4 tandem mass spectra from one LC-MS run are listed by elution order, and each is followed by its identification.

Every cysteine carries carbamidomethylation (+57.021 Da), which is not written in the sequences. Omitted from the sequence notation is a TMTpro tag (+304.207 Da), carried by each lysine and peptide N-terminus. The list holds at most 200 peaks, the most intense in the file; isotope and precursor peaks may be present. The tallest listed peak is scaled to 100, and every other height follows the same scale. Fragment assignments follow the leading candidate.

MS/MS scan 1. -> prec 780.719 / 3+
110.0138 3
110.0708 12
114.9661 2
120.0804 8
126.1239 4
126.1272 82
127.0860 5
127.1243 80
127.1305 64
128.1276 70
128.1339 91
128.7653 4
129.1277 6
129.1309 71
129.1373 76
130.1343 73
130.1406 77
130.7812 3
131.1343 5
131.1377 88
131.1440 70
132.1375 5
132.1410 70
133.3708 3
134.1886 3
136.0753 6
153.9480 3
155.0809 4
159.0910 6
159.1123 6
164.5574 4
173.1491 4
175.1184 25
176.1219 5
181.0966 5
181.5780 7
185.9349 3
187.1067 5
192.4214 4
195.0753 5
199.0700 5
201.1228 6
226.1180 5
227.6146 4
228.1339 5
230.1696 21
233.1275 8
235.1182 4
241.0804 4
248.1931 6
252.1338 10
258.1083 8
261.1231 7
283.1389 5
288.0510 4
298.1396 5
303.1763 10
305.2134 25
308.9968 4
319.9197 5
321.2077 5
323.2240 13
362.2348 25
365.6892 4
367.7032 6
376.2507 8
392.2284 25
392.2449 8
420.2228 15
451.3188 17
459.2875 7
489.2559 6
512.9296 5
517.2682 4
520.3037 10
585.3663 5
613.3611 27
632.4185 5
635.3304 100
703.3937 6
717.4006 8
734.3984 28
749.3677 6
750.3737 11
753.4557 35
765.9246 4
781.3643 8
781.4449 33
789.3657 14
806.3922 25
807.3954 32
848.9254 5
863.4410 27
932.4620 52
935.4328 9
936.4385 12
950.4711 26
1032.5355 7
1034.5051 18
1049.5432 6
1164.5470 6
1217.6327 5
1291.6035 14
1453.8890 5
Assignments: {"175.1184": "y1 +R", "303.1763": "y2 +Q", "489.2559": "y3 +W", "749.3677": "y5 +PY", "806.3922": "y6 +G", "935.4328": "y7 +E", "1034.5051": "y8 +V", "1291.6035": "y10 +QE", "392.2449": "b1 +S", "520.3037": "b2 +Q", "635.3304": "b3 +D", "734.3984": "b4 +V", "863.4410": "b5 +E", "950.4711": "b6 +S", "1049.5432": "b7 +V", "789.3657": "y6-NH3", "932.4620": "b6-H2O", "127.0860": "int(GP-CO)", "155.0809": "int(GP)", "159.1123": "int(SV-CO)", "187.1067": "int(SV)", "228.1339": "int(VQ)", "233.1275": "int(PY-CO)", "258.1083": "int(QE)", "261.1231": "int(PY)", "136.0753": "Imm-Y", "159.0910": "Imm-W", "305.2134": "whole tag", "126.1239": "tag reporter", "126.1272": "tag reporter", "127.1243": "tag reporter", "127.1305": "tag reporter", "128.1276": "tag reporter", "128.1339": "tag reporter", "129.1277": "tag reporter", "129.1309": "tag reporter", "129.1373": "tag reporter", "130.1343": "tag reporter", "130.1406": "tag reporter", "131.1343": "tag reporter", "131.1377": "tag reporter", "131.1440": "tag reporter", "132.1375": "tag reporter", "132.1410": "tag reporter", "176.1219": "y1 iso1"}
Peptide matches:
1. SQDVESVQEVEGPYWQR	99%

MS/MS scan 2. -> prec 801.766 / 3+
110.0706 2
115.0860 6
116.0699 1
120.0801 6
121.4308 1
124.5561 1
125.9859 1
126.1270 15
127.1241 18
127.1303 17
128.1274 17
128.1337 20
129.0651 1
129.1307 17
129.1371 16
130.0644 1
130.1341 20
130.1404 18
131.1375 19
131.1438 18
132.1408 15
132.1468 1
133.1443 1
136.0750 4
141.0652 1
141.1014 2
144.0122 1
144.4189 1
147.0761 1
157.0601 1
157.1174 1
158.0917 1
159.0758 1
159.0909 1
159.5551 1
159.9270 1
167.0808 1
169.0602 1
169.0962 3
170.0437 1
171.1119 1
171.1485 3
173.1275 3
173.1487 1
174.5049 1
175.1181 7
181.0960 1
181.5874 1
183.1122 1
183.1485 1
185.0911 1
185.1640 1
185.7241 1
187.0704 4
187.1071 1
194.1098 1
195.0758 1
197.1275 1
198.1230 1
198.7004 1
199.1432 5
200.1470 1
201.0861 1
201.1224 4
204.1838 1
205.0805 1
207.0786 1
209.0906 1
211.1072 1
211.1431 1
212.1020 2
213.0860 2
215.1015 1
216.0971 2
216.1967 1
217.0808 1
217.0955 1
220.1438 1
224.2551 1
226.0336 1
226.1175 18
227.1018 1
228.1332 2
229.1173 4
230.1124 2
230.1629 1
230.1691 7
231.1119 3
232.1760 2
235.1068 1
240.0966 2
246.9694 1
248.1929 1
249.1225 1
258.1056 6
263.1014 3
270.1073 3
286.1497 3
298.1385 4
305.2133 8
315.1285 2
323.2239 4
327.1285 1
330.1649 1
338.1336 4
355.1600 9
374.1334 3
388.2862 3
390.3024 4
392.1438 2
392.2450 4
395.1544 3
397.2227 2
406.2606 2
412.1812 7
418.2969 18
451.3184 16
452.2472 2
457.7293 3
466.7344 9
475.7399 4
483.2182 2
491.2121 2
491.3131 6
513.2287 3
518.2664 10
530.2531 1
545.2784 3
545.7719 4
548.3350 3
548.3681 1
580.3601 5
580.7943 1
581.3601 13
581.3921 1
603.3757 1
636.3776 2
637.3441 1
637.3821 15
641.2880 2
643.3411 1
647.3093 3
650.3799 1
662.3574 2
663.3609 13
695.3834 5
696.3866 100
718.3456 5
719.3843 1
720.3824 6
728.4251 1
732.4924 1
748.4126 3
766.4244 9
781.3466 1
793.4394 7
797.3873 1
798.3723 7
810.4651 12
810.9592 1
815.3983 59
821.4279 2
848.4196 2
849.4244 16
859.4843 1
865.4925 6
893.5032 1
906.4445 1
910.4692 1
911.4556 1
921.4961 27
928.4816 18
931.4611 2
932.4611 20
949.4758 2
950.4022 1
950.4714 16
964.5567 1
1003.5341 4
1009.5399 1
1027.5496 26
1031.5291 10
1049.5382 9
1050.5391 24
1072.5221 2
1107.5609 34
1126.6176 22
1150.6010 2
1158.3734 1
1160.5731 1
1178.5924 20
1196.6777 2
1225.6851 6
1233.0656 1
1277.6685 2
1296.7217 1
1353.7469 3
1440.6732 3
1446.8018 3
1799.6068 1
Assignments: {"175.1181": "y1 +R", "518.2664": "y4 +SQQ", "647.3093": "y5 +E", "718.3456": "y6 +A", "815.3983": "y7 +P", "928.4816": "y8 +L", "1027.5496": "y9 +V", "1126.6176": "y10 +V", "1225.6851": "y11 +V", "1296.7217": "y12 +A", "1353.7469": "y13 +G", "418.2969": "b1 +I", "581.3601": "b2 +Y", "696.3866": "b3 +D", "793.4394": "b4 +P", "921.4961": "b5 +Q", "1050.5391": "b6 +E", "1107.5609": "b7 +G", "1178.5924": "b8 +A", "1277.6685": "b9 +V", "158.0917": "y1-NH3", "286.1497": "y2-NH3", "797.3873": "y7-H2O", "798.3723": "y7-NH3", "910.4692": "y8-H2O", "911.4556": "y8-NH3", "1009.5399": "y9-H2O", "390.3024": "a1", "893.5032": "a5", "1150.6010": "a8", "129.0651": "int(GA)", "141.1014": "int(PA-CO)", "159.0758": "int(EG-CO)", "169.0602": "int(EG-H2O)", "169.0962": "int(PA)", "171.1119": "int(AV)", "171.1485": "int(VV-CO)", "183.1485": "int(LP-CO)", "185.0911": "int(DP-CO)", "187.0704": "int(EG)", "198.1230": "int(PQ-CO)", "199.1432": "int(VV)", "201.0861": "int(AE)", "211.1431": "int(LP)", "213.0860": "int(DP)", "216.0971": "int(SQ)", "217.0808": "int(ES)", "226.1175": "int(PQ)", "228.1332": "int(GAV)", "230.1124": "int(QE-CO)", "240.0966": "int(QE-H2O)", "258.1056": "int(QE)", "298.1385": "int(PAE)", "315.1285": "int(QEG)", "355.1600": "int(PQE)", "412.1812": "int(PQEG)", "483.2182": "int(PQEGA)", "513.2287": "int(PAESQ)", "641.2880": "int(PAESQQ)", "136.0750": "Imm-Y", "305.2133": "whole tag", "126.1270": "tag reporter", "127.1241": "tag reporter", "127.1303": "tag reporter", "128.1274": "tag reporter", "128.1337": "tag reporter", "129.1307": "tag reporter", "129.1371": "tag reporter", "130.1341": "tag reporter", "130.1404": "tag reporter", "131.1375": "tag reporter", "131.1438": "tag reporter", "132.1408": "tag reporter", "132.1468": "tag reporter", "133.1443": "tag reporter", "200.1470": "int(VV) iso1"}
Peptide matches:
1. IYDPQEGAVVVLPAESQQR	99%
Another precursor seems to contribute: SVGDGETVEFDVVEGEK, charge 3, m/z 802.08; its peaks: y1 451.3184, b2 491.3131, b3 548.3350, y2 580.3601, y3 637.3821, b4 663.3609, b5 720.3824, y4 766.4244, b6 849.4244, y5 865.4925, b7 950.4714, y6 964.5567, b8 1049.5382, b11 1440.6732

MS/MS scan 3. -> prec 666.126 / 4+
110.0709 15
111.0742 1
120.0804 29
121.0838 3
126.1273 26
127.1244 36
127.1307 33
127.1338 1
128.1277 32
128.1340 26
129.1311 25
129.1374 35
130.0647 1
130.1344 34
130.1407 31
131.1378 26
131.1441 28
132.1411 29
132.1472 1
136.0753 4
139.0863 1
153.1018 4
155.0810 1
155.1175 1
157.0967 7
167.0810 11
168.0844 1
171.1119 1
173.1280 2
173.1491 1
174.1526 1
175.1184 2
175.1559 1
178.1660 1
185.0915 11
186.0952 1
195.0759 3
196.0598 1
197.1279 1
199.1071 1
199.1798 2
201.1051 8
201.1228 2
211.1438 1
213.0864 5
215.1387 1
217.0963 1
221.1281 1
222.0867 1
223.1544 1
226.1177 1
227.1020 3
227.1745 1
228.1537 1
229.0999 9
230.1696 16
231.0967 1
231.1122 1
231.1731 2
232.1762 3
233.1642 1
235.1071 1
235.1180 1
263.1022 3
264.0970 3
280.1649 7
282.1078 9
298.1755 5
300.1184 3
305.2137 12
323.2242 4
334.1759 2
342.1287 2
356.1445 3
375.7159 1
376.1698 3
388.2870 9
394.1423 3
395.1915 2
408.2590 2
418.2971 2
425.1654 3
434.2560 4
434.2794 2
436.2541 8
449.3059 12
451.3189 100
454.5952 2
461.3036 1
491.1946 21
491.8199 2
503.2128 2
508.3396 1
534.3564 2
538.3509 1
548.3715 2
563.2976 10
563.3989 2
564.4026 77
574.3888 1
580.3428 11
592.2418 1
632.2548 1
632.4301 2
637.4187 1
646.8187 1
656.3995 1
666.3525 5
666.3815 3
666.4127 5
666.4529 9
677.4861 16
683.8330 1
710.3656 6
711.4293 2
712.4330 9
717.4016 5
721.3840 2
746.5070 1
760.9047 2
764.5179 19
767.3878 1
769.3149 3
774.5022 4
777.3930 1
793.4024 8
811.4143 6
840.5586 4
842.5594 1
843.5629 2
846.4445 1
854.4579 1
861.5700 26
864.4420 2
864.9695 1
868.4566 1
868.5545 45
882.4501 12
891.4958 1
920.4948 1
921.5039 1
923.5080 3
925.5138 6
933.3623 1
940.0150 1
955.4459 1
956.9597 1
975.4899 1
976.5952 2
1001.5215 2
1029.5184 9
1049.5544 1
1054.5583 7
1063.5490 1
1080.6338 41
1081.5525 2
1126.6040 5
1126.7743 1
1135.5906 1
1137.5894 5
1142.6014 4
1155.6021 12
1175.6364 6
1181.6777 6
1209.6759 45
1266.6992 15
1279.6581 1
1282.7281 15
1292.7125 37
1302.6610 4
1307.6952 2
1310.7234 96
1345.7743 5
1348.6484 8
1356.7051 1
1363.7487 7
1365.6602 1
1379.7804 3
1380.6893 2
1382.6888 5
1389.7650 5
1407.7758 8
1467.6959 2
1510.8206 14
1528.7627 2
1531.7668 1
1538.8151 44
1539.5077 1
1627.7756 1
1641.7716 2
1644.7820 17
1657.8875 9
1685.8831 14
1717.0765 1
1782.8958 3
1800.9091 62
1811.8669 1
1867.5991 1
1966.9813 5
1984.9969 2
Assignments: {"451.3189": "y1 +K", "564.4026": "y2 +L", "677.4861": "y3 +L", "764.5179": "y4 +S", "861.5700": "y5 +P", "976.5952": "y6 +D", "436.2541": "b1 +M", "868.5545": "b2 +K", "1080.6338": "b4 +PD", "1209.6759": "b5 +E", "1310.7234": "b6 +T", "1407.7758": "b7 +P", "1538.8151": "b8 +M", "1685.8831": "b9 +F", "1800.9091": "b10 +D", "1984.9969": "b12 +PS", "746.5070": "y4-H2O", "843.5629": "y5-H2O", "1292.7125": "b6-H2O", "1389.7650": "b7-H2O", "760.9047": "b8-H2O++", "1782.8958": "b10-H2O", "1966.9813": "b12-H2O", "408.2590": "a1", "840.5586": "a2", "1181.6777": "a5", "1282.7281": "a6", "1379.7804": "a7", "1510.8206": "a8", "1657.8875": "a9", "157.0967": "int(PS-CO)", "167.0810": "int(PS-H2O)", "171.1119": "int(TP-CO)", "173.1280": "int(SL-CO)", "185.0915": "int(PS)", "199.1071": "int(TP)", "199.1798": "int(LL-CO)", "201.1051": "int(PM-CO)", "201.1228": "int(SL)", "213.0864": "int(PD)", "227.1745": "int(LL)", "229.0999": "int(PM)", "231.0967": "int(ET)", "235.1071": "int(FD-CO)", "263.1022": "int(FD)", "280.1649": "int(PSL-H2O)", "282.1078": "int(DPS-H2O)", "298.1755": "int(PSL)", "300.1184": "int(DPS)", "342.1287": "int(PDE)", "376.1698": "int(PMF)", "394.1423": "int(MFD)", "491.1946": "int(PMFD)", "120.0804": "Imm-F", "305.2137": "whole tag", "126.1273": "tag reporter", "127.1244": "tag reporter", "127.1307": "tag reporter", "127.1338": "tag reporter", "128.1277": "tag reporter", "128.1340": "tag reporter", "129.1311": "tag reporter", "129.1374": "tag reporter", "130.1344": "tag reporter", "130.1407": "tag reporter", "131.1378": "tag reporter", "131.1441": "tag reporter", "132.1411": "tag reporter", "132.1472": "tag reporter", "121.0838": "Imm-F iso1", "168.0844": "int(PS-H2O) iso1", "186.0952": "int(PS) iso1"}
Peptide matches:
1. MKPDETPMFDPSLLK	99%

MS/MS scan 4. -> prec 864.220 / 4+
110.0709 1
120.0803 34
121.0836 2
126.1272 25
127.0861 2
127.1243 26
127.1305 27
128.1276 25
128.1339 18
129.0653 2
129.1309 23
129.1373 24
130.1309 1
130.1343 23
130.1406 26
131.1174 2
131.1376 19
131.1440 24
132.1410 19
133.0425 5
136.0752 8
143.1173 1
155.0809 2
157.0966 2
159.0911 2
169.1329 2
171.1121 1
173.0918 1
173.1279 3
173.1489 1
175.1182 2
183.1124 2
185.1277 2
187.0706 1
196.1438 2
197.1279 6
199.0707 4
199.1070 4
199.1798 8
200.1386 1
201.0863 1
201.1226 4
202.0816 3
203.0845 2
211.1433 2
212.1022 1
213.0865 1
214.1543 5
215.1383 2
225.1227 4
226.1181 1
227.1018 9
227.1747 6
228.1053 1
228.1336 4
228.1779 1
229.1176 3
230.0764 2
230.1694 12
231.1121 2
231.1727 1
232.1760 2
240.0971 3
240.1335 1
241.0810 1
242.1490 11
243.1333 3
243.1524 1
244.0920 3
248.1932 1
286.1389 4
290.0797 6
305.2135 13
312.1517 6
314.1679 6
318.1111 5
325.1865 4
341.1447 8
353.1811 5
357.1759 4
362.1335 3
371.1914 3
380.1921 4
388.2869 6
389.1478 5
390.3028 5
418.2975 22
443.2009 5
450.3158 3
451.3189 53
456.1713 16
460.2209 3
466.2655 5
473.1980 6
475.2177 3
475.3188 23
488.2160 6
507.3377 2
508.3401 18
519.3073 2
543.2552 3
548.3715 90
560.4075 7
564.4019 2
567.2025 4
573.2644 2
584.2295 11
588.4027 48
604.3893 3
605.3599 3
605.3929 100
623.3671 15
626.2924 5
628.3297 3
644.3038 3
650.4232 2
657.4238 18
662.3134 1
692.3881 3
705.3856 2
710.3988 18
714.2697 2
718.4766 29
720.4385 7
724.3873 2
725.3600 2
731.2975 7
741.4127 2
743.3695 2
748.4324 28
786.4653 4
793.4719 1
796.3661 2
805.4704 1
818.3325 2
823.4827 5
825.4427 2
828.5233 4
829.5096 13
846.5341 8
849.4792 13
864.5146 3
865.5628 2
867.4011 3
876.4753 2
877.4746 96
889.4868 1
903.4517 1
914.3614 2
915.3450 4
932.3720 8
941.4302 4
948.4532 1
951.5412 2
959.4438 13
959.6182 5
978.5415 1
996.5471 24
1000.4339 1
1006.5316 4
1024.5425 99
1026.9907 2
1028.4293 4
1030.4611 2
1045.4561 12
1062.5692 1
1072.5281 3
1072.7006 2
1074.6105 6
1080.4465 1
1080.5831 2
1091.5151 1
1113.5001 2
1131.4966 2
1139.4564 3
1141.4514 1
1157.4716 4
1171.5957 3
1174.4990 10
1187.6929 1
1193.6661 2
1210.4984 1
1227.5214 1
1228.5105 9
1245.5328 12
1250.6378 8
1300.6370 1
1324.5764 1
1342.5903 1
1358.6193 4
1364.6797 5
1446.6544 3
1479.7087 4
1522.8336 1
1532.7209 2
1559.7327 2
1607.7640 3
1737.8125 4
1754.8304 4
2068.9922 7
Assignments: {"451.3189": "y1 +K", "548.3715": "y2 +P", "605.3929": "y3 +G", "718.4766": "y4 +I", "846.5341": "y5 +Q", "959.6182": "y6 +I", "1072.7006": "y7 +L", "418.2975": "b1 +L", "475.3188": "b2 +G", "588.4027": "b3 +L", "748.4324": "b4 +C", "877.4746": "b5 +E", "1024.5425": "b6 +F", "1250.6378": "b8 +PE", "1364.6797": "b9 +N", "1479.7087": "b10 +D", "1607.7640": "b11 +Q", "1754.8304": "b12 +F", "2068.9922": "b15 +SNL", "829.5096": "y5-NH3", "1006.5316": "b6-H2O", "1737.8125": "b12-NH3", "390.3028": "a1", "560.4075": "a3", "720.4385": "a4", "849.4792": "a5", "996.5471": "a6", "127.0861": "int(GP-CO)", "143.1173": "int(GL-CO)", "155.0809": "int(GP)", "171.1121": "int(GL)", "173.0918": "int(EA-CO)", "185.1277": "int(AL)", "199.1070": "int(PE-CO)", "199.1798": "int(LL-CO)", "200.1386": "int(NL-CO)", "201.0863": "int(EA)", "202.0816": "int(SN)", "214.1543": "int(IQ-CO)", "215.1383": "int(LE-CO)", "225.1227": "int(LE-H2O)", "227.1018": "int(PE)", "227.1747": "int(LL)", "228.1336": "int(NL)", "230.0764": "int(ND)", "242.1490": "int(IQ)", "243.1333": "int(LE)", "244.0920": "int(EN)", "290.0797": "int(CE)", "314.1679": "int(LEA)", "341.1447": "int(PEN)", "357.1759": "int(NLE)", "456.1713": "int(PEND)", "488.2160": "int(FPEN)", "584.2295": "int(PENDQ)", "731.2975": "int(PENDQF)", "120.0803": "Imm-F", "133.0425": "Imm-C(cam)", "305.2135": "whole tag", "126.1272": "tag reporter", "127.1243": "tag reporter", "127.1305": "tag reporter", "128.1276": "tag reporter", "128.1339": "tag reporter", "129.1309": "tag reporter", "129.1373": "tag reporter", "130.1309": "tag reporter", "130.1343": "tag reporter", "130.1406": "tag reporter", "131.1376": "tag reporter", "131.1440": "tag reporter", "132.1410": "tag reporter", "121.0836": "Imm-F iso1", "228.1053": "int(PE) iso1", "228.1779": "int(LL) iso1", "243.1524": "int(IQ) iso1"}
Peptide matches:
1. LGLCEFPENDQFSNLEALLIQIGPK	99%

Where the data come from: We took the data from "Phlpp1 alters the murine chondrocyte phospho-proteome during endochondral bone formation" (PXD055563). Sample source (organism): Mus musculus. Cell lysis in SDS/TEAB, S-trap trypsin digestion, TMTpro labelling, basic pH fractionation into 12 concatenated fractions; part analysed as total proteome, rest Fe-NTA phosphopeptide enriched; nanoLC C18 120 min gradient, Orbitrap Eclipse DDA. Recorded for this sample: material: chondrocytes; extract: total protein (unenriched); fraction: 11. The proteins had been digested by trypsin.